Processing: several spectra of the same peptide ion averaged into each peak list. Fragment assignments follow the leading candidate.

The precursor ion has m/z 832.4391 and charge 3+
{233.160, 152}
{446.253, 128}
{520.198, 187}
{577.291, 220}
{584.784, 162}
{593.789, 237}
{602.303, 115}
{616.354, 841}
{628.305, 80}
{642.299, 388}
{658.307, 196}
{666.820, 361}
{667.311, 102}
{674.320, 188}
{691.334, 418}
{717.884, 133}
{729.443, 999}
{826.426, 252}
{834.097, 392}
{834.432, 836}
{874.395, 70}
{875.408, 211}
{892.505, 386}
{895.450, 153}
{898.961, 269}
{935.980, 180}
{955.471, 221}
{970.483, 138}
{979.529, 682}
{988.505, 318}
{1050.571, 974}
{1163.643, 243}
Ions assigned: {"233.16": "a(2)", "446.25": "y(4)", "577.29": "b(6)", "616.35": "y(6)", "642.30": "int PSLSQE", "674.32": "b(7)-NH3", "691.33": "b(7)", "729.44": "y(7)", "826.43": "precursor-H2O^3", "875.41": "b(9)", "892.51": "y(8)", "970.48": "b(10)-H2O", "979.53": "y(9)", "988.51": "b(10)", "1050.57": "y(10)", "1163.64": "y(11)"}
Suggested sequence: IFSGTANPSLSQEIASYLGLELGK, probability 0.90

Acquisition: The sample was prepared from Zea mays. Fragmentation | CID.